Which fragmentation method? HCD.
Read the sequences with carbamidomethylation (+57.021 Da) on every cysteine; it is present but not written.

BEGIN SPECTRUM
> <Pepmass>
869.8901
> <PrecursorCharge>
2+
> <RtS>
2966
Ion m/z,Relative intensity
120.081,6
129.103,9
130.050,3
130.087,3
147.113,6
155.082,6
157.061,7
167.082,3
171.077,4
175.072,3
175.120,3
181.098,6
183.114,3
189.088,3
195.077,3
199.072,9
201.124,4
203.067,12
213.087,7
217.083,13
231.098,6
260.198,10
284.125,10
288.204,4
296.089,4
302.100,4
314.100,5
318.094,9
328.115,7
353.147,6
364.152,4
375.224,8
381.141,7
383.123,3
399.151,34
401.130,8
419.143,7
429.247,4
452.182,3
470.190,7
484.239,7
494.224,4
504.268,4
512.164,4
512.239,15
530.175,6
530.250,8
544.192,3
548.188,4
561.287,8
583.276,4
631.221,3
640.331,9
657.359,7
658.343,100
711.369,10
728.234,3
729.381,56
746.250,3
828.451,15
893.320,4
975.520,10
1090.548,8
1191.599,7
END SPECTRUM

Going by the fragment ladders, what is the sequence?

From precursor m/z 869.8901 and charge 2+, the neutral mass comes to 1737.766 Da.

y-ion series, C-terminus onward, starting at 19.018 (water plus a proton):
y1 147.113: +128.095 = K
y2 260.198: +113.085 = L/I
y3 375.224: +115.026 = maybe D
y4 504.268: +129.044 = E
y5 561.287: +57.019 = G
y6 658.343: +97.056 = P
y7 729.381: +71.038 = A
y8 828.451: +99.070 = V
y9 975.520: +147.069 = F
y10 1090.548: +115.028 = D
y11 1191.599: +101.051 = T
Taking the last y ion from MH+ leaves 547.17 = a gap (residues unknown)

b ions read from the N-terminal end; the starting point is a proton (1.007):
b2 203.067: +202.060 = a gap that may be A + M, or D + S (this step gives no order)
b3 318.094: +115.027 = D
b4 419.143: +101.049 = T
b5 548.188: +129.045 = E

Putting the steps together: (202.060 Da)DTETDFVAPGE(115.026 Da)LK. This is not a full sequence. L stands for leucine or isoleucine, which have the same mass.

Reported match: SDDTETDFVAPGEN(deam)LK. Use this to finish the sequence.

- SD: calculated 202.059, observed 202.060
- N(deam): calculated 115.027, observed 115.026
Calculated mass 1737.758 Da; observed 1737.766 Da.

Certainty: 99%
Annotation: 120.081 (immonium F), 129.103 (y1-H2O), 130.087 (y1-NH3), 147.113 (y1), 155.082 (PG internal), 175.072 (a2), 189.088 (DT-CO internal), 199.072 (DT-H2O internal), 203.067 (b2), 213.087 (TE-H2O internal), 217.083 (DT internal), 231.098 (TE internal), 260.198 (y2), 284.125 (PGE internal), 302.100 (GEN(deam) internal), 318.094 (b3), 364.152 (TDF internal), 375.224 (y3), 399.151 (PGEN(deam) internal), 401.130 (b4-H2O), 419.143 (b4), 504.268 (y4), 512.239 (PGEN(deam)L internal), 530.175 (b5-H2O), 548.188 (b5), 561.287 (y5), 631.221 (b6-H2O), 640.331 (y6-H2O), 658.343 (y6), 711.369 (y7-H2O), 729.381 (y7), 746.250 (b7-H2O), 828.451 (y8), 893.320 (b8-H2O), 975.520 (y9), 1090.548 (y10), 1191.599 (y11)